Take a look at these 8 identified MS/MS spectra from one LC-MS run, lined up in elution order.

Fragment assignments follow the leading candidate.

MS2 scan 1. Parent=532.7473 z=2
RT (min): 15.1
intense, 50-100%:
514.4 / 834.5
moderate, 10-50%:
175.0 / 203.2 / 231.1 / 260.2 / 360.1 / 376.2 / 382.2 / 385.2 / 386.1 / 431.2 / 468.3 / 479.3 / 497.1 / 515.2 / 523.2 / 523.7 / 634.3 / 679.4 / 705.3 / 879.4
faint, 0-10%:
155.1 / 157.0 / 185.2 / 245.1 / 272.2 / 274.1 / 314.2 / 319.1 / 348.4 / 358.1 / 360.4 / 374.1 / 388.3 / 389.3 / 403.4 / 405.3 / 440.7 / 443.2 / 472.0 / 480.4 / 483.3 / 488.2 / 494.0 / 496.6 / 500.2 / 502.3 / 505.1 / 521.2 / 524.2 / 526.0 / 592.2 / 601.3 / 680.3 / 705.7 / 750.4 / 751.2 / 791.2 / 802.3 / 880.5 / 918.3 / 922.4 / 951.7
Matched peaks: 203.2 [a2] | 231.1 [b2] | 358.1 [y3-H2O] | 360.1 [b3] | 376.2 [y3] | 431.2 [b4] | 483.3 [y8 2+] | 488.2 [y4-NH3] | 523.7 [prec-H2O 2+] | 634.3 [y5] | 705.3 [y6] | 834.5 [y7] | 918.3 [b8]
Candidate: VMEAEETQK 99%
Elemental formula: C43H73N11O18S | Order not shown by the fragments: T7-Q8

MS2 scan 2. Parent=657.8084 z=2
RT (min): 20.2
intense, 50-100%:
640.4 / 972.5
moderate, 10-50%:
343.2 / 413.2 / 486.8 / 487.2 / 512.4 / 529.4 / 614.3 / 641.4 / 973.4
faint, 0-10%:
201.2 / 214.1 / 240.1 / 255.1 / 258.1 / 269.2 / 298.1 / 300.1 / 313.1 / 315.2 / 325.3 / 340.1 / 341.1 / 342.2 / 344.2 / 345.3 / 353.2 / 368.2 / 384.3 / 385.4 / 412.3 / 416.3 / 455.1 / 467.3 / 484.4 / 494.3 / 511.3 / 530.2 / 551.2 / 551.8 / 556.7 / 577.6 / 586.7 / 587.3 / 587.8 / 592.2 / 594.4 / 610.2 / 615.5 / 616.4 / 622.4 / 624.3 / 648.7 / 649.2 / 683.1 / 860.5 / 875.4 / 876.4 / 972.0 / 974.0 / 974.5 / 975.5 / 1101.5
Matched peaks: 214.1 [b3] | 315.2 [a4] | 325.3 [b4-H2O] | 343.2 [b4] | 412.3 [a5] | 486.8 [y10 2+] | 592.2 [y6] | 875.4 [y9] | 876.4 [y9 M+1] | 972.5 [y10] | 973.4 [y10 M+1] | 1101.5 [y11]
Candidate: AAAEPPADATGESK 90%
Elemental formula: C54H87N15O23 | Order not shown by the fragments: P6-D8, A9-K14

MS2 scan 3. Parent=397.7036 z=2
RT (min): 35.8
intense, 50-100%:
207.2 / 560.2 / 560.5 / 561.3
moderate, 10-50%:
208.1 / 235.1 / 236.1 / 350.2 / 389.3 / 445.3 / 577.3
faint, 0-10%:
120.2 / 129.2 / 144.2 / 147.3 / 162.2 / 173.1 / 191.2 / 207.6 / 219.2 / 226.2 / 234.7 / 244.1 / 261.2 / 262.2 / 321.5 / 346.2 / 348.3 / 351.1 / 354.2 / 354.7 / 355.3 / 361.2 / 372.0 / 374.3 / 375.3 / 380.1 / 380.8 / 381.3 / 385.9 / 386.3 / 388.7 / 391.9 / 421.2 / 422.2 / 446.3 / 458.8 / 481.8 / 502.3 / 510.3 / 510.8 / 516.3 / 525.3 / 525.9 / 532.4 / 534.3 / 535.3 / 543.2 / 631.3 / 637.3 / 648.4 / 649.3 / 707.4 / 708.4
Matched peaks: 120.2 [immonium F] | 129.2 [y1-H2O] | 207.2 [a2] | 235.1 [b2] | 261.2 [y2] | 350.2 [b3] | 351.1 [b3 M+1] | 374.3 [y3] | 388.7 [prec-H2O 2+] | 421.2 [b4] | 422.2 [b4 M+1] | 445.3 [y4] | 534.3 [b5] | 560.2 [y5]
Candidate: SFDALNK 99%
Elemental formula: C35H55N9O12 | Order not shown by the fragments: S1-F2, N6-K7

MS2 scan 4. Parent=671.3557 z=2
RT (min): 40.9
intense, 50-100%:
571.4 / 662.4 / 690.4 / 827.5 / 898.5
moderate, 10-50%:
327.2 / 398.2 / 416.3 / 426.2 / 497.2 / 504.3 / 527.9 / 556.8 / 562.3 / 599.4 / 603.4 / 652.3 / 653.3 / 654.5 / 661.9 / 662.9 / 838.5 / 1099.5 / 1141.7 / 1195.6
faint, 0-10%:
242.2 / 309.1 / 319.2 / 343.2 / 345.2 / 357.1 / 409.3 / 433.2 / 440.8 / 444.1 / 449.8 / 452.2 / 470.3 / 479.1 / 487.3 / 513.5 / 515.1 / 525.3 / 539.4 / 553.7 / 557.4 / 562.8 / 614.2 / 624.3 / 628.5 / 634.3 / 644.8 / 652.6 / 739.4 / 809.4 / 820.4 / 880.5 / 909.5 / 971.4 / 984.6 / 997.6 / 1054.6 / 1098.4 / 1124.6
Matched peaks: 319.2 [y3] | 327.2 [b4-H2O] | 345.2 [b4] | 416.3 [a5 or y4-NH3] | 426.2 [b5-H2O] | 433.2 [y4] | 444.1 [b5] | 449.8 [y9 2+] | 497.2 [b6-H2O] | 504.3 [y5] | 527.9 [y11 2+] | 562.3 [y12-H2O 2+] | 571.4 [y12 2+] | 603.4 [y6] | 624.3 [a7] | 634.3 [b7-H2O] | 652.3 [b7] | 662.4 [prec-H2O 2+] | 690.4 [y7] | 739.4 [b8] | 809.4 [y8-H2O] | 820.4 [b9-H2O] | 827.5 [y8] | 838.5 [b9] | 880.5 [y9-H2O] | 898.5 [y9] | 909.5 [b10] | 997.6 [y10] | 1054.6 [y11] | 1141.7 [y12] | 1195.6 [b13]
Candidate: SISGVAHSVANTAK 99%
Elemental formula: C56H96N18O20 | Order not shown by the fragments: S1-I2, T12-A13

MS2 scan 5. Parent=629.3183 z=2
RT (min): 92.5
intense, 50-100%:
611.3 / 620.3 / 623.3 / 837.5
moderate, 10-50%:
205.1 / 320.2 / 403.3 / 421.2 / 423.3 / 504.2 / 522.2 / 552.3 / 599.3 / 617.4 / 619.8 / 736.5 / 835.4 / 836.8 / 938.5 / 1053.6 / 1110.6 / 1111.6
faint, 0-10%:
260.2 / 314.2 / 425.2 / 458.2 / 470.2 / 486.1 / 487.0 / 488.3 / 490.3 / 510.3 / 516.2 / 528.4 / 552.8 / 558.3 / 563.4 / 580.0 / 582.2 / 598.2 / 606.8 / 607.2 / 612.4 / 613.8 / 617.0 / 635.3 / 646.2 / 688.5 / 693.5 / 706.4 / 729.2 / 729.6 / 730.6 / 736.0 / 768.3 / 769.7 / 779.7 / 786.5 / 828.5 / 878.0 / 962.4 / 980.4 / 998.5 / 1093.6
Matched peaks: 205.1 [b2] | 260.2 [y2] | 320.2 [b3] | 403.3 [b4-H2O] | 421.2 [b4] | 423.3 [y3] | 504.2 [b5-H2O] | 522.2 [b5] | 552.3 [y4] | 617.4 [b6-H2O] | 620.3 [prec-H2O 2+] | 623.3 [y5] | 635.3 [b6] | 688.5 [b7-H2O] | 706.4 [b7] | 736.5 [y6] | 835.4 [b8] | 837.5 [y7] | 938.5 [y8] | 980.4 [b9-H2O] | 998.5 [b9] | 1053.6 [y9] | 1110.6 [y10] | 1111.6 [b10]
Candidate: FGDTTLAEYLK 99%
Elemental formula: C58H88N12O19 | Order not shown by the fragments: none

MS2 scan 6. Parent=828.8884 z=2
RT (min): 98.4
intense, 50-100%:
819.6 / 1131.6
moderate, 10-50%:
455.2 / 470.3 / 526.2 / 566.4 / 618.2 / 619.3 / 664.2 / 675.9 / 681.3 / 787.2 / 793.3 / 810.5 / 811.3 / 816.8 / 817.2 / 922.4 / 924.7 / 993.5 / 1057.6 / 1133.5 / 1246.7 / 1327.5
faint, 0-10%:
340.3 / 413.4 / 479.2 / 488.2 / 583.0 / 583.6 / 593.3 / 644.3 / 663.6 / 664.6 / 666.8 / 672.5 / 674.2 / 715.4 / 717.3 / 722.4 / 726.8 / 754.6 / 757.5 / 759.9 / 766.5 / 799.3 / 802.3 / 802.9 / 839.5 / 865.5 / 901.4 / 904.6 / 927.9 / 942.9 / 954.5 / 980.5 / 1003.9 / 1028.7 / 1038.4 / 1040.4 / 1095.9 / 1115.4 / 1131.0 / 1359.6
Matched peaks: 526.2 [b5] | 566.4 [y10 2+] | 593.3 [y5] | 664.2 [y6] | 793.3 [y14 2+] | 819.6 [prec-H2O 2+] | 993.5 [b9] | 1131.6 [y10] | 1246.7 [y11] | 1359.6 [y12]
Candidate: APELDPEQIAADMEK 90%
Elemental formula: C70H113N17O27S | Order not shown by the fragments: P2-E3, P6-I9, A11-K15

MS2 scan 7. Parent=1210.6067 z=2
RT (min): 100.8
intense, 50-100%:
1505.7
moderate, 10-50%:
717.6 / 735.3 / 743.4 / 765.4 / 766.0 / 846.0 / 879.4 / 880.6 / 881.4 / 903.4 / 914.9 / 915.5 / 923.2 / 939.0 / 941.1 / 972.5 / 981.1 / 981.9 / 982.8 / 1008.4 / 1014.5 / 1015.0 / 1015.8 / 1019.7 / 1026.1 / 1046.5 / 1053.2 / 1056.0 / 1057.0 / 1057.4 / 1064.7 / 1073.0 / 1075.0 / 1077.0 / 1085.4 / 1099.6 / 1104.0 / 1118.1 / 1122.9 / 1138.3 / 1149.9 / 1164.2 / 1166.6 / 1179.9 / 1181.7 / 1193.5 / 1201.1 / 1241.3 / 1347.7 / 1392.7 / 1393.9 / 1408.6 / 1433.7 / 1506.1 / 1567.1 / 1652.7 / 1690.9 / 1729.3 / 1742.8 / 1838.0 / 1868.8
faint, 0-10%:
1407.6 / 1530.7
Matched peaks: 915.5 [b9] | 1099.6 [b11] | 1193.5 [y10] | 1408.6 [y12] | 1505.7 [y13] | 1652.7 [y14] | 1690.9 [b16] | 1838.0 [y16]
Candidate: LALVDANAFPSQYNSVQQLGER 90%
Elemental formula: C106H166N30O35 | Order not shown by the fragments: L1-A6, N7-A8, Y13-V16, Q17-R22

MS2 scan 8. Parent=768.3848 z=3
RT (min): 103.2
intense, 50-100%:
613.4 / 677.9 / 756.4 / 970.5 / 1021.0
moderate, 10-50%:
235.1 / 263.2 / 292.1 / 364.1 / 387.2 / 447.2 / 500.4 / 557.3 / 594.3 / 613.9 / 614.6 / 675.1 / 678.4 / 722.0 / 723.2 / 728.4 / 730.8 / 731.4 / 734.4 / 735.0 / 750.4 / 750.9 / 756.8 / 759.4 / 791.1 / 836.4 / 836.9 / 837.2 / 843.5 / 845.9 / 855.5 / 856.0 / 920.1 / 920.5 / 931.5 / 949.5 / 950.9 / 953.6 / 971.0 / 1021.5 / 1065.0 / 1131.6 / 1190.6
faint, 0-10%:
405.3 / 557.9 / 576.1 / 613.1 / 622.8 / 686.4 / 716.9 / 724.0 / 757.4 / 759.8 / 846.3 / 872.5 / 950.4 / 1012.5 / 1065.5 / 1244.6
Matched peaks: 235.1 [a2] | 263.2 [b2] | 364.1 [b3] | 387.2 [y3] | 447.2 [b4-H2O] | 500.4 [y8 2+] | 557.3 [y9 2+] | 576.1 [b5-H2O] | 594.3 [b5] | 613.4 [y5] | 613.9 [y10 2+ or y15 3+] | 677.9 [y11 2+] | 722.0 [b12-H2O 2+] | 728.4 [y6] | 730.8 [b12 2+] | 734.4 [y12 2+] | 791.1 [y13 2+] | 836.4 [b7] | 843.5 [y7] | 845.9 [b14 2+] | 855.5 [y14 2+] | 920.1 [y15 2+] | 931.5 [b8-H2O] | 949.5 [b8] | 950.4 [b8 M+1] | 970.5 [y16 2+] | 1021.0 [y17 2+] | 1065.0 [b18 2+] | 1190.6 [b10]
Candidate: DFTTEELIQLNRDDPELVR 99%
Elemental formula: C99H159N27O36 | Order not shown by the fragments: D1-F2, Q9-L10, P15-E16, L17-V18

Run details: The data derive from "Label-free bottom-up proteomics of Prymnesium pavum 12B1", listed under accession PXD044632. This one is from Prymnesium parvum. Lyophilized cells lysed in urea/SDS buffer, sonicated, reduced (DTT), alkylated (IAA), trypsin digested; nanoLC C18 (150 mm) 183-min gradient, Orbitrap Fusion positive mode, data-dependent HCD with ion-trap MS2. Sample conditions: strain: 12B1; material: lyophilized cell pellet; extract: tryptic peptides (urea/SDS lysate). The protease here was trypsin. These are CID spectra acquired on Orbitrap Fusion. Fragment m/z values are accurate only to about 0.5.